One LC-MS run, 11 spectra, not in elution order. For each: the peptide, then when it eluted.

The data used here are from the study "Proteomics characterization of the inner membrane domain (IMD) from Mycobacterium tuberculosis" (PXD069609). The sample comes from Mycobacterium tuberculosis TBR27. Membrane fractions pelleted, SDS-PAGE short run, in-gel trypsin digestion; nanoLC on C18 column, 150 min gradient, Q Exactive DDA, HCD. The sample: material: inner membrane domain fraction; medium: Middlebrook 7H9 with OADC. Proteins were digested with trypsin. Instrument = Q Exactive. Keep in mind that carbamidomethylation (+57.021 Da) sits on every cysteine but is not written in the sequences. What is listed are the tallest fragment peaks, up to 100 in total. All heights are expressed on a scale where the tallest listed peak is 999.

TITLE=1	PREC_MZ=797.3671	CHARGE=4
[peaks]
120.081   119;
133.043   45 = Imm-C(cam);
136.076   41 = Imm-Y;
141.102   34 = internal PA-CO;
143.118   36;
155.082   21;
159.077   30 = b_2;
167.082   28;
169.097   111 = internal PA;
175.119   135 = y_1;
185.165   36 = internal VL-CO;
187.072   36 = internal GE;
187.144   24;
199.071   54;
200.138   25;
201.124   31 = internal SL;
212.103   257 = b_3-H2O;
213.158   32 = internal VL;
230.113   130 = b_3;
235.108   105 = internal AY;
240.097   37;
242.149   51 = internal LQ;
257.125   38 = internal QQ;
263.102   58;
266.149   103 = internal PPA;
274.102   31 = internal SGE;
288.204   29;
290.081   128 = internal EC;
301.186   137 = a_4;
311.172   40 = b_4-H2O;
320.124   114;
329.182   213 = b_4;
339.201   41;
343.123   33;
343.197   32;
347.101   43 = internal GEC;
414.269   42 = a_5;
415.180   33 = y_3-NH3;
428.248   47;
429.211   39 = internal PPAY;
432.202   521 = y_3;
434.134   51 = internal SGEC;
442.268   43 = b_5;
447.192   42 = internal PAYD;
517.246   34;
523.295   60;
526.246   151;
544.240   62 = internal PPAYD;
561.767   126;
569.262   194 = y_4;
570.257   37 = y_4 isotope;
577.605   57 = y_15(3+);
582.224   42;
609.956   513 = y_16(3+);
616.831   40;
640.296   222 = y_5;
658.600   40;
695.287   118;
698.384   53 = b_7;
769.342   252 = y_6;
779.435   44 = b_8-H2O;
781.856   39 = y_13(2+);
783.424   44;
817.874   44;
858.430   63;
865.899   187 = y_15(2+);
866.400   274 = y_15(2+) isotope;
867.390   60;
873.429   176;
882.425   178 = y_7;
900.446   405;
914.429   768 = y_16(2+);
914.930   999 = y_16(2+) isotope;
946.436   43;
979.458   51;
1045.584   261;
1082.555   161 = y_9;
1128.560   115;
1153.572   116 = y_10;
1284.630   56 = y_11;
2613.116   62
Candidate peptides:
  ASAVLQQVSGECEPPAYDMASLLEAHPCR, fairly confident, 90%
Retention time: 69.7 min

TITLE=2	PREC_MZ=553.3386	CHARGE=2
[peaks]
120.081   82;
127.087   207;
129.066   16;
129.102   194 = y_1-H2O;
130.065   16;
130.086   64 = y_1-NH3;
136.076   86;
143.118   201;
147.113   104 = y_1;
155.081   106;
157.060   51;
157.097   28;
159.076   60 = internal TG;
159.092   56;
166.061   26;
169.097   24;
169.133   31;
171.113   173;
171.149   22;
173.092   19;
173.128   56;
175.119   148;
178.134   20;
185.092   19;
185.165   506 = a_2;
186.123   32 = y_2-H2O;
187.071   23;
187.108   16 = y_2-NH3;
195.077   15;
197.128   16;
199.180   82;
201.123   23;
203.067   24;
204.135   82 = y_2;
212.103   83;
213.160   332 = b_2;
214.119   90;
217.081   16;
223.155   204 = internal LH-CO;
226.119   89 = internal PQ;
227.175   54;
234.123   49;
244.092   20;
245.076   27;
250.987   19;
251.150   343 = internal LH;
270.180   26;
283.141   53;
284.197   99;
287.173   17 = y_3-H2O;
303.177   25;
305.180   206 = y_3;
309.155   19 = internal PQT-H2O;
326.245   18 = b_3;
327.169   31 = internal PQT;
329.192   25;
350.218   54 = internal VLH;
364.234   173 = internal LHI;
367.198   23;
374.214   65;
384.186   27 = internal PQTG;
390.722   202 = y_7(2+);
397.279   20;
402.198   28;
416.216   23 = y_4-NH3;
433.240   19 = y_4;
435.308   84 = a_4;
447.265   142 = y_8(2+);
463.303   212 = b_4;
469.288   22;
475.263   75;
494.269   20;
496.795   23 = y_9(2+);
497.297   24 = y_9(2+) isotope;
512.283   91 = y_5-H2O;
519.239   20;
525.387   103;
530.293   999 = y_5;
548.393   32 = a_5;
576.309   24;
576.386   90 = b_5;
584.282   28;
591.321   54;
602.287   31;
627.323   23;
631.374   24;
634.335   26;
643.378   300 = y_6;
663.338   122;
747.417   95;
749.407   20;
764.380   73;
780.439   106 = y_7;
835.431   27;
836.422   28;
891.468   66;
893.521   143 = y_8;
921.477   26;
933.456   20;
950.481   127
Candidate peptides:
  LVLHIPQTGK, confident, 99%
Retention time: 44.0 min

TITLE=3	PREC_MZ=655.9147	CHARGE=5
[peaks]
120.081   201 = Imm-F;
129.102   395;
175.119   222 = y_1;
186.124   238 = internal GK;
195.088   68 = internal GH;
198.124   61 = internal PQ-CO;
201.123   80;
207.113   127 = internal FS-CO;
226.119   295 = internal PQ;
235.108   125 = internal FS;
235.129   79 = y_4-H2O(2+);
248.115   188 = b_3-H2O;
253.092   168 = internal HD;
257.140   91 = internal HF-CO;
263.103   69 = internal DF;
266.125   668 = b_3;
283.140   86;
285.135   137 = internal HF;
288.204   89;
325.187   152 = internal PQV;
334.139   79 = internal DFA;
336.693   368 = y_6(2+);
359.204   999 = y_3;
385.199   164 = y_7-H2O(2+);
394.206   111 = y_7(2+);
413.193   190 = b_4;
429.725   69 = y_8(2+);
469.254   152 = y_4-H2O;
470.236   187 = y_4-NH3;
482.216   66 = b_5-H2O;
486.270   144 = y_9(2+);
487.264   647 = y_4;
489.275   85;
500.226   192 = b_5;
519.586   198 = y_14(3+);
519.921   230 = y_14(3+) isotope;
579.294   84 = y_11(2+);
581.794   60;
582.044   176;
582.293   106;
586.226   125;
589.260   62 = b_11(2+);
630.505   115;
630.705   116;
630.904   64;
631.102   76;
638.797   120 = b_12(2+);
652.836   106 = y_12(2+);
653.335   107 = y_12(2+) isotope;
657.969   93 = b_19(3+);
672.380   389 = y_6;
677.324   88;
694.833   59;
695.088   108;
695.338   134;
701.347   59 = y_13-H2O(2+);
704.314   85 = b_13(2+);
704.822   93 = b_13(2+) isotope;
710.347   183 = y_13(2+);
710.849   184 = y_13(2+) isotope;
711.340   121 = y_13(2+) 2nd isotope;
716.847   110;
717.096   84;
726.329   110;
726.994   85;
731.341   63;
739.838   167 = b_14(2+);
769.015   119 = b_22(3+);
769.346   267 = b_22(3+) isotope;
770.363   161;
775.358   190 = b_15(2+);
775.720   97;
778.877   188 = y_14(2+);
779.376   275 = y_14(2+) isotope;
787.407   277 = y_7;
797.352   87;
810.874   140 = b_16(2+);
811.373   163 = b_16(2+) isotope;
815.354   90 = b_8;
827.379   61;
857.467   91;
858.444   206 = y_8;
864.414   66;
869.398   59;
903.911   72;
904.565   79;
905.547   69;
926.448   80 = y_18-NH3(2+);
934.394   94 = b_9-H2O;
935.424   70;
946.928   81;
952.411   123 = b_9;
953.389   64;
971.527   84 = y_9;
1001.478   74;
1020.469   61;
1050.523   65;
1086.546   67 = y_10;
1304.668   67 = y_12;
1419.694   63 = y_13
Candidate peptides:
  AGHFSPMSHPQVMAAAVHDFADLADGKQPSR, confident, 99%
Retention time: 63.4 min

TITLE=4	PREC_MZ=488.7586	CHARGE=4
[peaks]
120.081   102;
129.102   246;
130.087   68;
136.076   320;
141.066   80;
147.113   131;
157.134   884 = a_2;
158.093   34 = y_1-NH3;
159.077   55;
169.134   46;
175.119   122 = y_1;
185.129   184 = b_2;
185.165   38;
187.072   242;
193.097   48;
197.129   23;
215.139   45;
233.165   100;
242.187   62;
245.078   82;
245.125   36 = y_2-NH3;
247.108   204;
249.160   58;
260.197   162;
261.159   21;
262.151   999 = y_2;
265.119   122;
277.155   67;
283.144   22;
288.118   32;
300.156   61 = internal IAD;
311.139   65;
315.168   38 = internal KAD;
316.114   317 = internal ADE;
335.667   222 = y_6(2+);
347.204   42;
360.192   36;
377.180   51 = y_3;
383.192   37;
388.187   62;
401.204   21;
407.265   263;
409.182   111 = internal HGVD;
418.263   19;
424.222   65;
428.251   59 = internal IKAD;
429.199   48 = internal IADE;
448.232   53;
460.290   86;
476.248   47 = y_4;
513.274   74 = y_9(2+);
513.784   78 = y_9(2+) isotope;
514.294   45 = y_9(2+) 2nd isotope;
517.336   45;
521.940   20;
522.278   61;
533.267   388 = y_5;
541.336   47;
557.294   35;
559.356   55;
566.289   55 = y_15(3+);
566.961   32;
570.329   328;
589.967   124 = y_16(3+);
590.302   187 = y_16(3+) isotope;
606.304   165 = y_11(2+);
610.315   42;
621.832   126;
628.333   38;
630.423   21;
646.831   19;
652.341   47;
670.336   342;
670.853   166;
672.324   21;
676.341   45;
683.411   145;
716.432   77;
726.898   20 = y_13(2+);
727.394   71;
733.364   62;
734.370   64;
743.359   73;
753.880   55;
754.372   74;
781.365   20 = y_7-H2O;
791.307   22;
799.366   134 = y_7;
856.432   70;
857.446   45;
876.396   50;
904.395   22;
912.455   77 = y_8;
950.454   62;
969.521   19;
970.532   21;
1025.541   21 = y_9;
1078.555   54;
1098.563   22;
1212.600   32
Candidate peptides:
  AIADEIKADILEHGVDSR, confident, 99%
Retention time: 62.6 min

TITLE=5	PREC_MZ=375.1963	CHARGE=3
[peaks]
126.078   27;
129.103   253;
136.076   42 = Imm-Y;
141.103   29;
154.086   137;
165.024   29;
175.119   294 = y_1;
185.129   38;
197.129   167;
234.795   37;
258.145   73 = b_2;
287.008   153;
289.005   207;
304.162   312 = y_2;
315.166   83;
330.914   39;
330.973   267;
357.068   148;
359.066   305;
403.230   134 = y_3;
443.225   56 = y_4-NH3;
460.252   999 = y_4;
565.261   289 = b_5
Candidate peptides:
  KESYGVGVER, confident, 99%
Retention time: 25.1 min

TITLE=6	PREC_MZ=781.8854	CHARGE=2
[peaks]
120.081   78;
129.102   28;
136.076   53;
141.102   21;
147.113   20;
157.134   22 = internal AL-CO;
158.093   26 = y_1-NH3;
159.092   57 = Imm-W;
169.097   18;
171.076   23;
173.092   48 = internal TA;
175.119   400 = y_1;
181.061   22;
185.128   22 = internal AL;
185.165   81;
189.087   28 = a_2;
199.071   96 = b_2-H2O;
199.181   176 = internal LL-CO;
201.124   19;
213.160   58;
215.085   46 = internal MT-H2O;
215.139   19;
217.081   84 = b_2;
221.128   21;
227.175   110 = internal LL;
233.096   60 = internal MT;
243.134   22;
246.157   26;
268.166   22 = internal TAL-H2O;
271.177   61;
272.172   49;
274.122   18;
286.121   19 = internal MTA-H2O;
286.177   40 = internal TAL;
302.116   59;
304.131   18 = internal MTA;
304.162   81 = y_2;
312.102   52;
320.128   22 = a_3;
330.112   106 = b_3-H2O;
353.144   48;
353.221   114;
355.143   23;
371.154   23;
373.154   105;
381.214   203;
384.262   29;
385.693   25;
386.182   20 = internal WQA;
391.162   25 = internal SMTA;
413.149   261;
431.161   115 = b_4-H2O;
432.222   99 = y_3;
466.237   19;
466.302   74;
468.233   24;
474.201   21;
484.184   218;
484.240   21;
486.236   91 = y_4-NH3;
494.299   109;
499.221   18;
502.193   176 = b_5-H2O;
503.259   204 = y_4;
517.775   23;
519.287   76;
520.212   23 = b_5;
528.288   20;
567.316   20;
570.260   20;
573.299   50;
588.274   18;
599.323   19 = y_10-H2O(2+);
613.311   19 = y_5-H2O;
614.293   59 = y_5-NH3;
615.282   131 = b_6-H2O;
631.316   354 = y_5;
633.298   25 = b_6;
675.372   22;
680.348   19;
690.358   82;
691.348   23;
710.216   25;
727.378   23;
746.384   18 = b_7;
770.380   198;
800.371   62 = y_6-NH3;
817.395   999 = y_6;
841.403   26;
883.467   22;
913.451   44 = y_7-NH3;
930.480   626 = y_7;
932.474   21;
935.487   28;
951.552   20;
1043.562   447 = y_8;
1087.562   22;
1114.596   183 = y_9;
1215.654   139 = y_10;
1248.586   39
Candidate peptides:
  ESMTALLWQAQER, confident, 99%
Retention time: 64.2 min

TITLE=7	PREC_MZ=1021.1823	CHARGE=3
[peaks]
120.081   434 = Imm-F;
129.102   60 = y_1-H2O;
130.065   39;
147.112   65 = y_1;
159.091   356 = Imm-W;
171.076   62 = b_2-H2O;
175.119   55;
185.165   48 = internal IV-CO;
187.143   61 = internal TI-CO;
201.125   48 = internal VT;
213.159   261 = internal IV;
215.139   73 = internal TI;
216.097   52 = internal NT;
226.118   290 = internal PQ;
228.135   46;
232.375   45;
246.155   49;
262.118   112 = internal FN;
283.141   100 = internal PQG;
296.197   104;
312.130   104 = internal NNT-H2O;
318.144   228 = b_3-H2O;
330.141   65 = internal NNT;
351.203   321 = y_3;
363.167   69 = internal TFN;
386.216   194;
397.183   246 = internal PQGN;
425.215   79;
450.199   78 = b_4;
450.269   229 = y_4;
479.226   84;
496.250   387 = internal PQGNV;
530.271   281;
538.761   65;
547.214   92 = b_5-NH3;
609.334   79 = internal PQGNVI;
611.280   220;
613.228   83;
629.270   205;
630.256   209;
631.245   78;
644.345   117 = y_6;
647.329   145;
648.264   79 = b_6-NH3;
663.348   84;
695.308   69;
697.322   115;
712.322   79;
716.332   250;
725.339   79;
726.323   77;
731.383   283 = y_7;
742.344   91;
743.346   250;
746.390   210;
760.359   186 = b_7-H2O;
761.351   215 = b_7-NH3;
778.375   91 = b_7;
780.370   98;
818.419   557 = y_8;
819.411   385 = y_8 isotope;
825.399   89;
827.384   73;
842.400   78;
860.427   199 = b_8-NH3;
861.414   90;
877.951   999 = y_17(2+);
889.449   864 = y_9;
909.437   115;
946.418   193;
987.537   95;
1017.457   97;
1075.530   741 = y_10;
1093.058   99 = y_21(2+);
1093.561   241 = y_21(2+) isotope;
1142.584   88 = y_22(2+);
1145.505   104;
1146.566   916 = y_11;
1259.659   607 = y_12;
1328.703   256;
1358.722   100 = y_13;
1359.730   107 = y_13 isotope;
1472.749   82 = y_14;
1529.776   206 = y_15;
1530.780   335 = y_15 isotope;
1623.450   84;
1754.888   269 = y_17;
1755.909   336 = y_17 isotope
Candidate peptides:
  STFNNTIVTITDPQGNVIAWASSGHVGFK, confident, 99%
Retention time: 77.3 min

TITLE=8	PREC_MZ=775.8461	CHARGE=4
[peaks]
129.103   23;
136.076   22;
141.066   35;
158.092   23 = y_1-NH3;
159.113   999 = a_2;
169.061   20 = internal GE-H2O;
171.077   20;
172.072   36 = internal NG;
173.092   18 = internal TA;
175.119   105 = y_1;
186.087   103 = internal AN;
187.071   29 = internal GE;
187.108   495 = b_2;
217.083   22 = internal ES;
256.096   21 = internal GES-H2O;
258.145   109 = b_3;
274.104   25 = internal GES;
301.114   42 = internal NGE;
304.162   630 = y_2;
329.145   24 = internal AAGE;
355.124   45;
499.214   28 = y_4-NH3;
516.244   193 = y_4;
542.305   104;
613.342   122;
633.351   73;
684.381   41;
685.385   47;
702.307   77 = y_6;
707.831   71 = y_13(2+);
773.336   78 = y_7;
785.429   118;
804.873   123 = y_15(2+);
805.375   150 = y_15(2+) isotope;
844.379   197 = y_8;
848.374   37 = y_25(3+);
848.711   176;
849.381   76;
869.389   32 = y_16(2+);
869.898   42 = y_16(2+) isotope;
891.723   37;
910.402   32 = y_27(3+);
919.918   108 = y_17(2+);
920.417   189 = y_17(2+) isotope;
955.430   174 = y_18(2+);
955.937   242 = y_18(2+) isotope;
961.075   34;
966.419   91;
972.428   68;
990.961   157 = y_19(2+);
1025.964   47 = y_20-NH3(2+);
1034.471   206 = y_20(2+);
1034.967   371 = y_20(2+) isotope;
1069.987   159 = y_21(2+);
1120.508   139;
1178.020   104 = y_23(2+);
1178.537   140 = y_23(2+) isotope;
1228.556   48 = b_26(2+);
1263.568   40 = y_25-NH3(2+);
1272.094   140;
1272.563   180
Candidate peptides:
  SVANGESTDTASAATEGHRGEIDAAGEPDER, confident, 99%
Retention time: 31.3 min

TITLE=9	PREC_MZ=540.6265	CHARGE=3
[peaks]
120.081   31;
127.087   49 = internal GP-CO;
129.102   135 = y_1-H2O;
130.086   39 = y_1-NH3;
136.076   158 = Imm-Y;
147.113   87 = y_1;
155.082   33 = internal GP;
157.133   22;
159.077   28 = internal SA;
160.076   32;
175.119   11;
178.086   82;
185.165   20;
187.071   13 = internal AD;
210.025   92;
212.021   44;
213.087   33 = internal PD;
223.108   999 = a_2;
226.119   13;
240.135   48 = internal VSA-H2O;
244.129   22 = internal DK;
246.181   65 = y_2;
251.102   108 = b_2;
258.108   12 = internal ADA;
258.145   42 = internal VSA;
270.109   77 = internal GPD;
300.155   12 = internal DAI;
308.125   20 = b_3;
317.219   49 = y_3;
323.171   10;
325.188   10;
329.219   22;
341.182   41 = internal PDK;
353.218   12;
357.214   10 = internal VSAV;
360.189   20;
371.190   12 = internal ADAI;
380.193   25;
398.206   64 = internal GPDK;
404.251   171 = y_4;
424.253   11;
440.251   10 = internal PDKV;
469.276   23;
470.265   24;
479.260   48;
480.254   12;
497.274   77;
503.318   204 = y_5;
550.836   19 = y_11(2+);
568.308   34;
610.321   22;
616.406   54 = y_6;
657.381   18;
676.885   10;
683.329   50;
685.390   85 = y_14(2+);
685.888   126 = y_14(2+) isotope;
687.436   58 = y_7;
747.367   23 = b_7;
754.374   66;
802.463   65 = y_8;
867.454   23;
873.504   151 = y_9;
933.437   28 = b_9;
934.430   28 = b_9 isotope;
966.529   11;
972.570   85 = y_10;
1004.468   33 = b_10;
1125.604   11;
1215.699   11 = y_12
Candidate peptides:
  SYGPDKVADAIVSAVK, confident, 99%
Retention time: 62.6 min

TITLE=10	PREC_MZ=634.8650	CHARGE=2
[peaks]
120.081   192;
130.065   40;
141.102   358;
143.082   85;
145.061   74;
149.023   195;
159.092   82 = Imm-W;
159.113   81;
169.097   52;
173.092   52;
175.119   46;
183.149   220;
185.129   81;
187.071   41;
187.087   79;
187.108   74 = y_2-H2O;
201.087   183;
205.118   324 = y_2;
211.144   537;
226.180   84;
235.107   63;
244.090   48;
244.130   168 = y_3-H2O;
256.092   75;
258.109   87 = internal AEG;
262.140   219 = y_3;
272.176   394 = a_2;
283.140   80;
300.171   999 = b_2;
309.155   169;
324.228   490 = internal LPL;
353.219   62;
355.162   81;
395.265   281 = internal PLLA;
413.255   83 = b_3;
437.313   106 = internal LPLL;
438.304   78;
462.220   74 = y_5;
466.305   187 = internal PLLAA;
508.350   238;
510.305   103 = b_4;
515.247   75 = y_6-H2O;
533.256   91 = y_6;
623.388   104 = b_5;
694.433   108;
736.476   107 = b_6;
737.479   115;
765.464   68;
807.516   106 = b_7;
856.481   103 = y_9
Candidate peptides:
  LWLPLLAAEGSV, confident, 99%
Retention time: 94.7 min

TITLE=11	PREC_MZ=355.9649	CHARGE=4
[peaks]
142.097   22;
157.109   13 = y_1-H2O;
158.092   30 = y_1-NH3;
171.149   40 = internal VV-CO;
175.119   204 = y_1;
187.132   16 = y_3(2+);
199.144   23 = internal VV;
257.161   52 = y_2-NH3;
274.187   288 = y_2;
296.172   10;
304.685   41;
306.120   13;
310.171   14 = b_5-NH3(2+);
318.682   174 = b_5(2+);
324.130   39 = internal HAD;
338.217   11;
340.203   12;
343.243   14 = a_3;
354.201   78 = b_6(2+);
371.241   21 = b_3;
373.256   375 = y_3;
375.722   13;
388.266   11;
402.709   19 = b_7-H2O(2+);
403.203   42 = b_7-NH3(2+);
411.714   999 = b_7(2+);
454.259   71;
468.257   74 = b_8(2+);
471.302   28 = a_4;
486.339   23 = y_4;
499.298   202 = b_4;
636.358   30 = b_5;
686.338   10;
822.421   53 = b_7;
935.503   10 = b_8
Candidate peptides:
  RTIQHADLLVVR, confident, 99%
Retention time: 39.9 min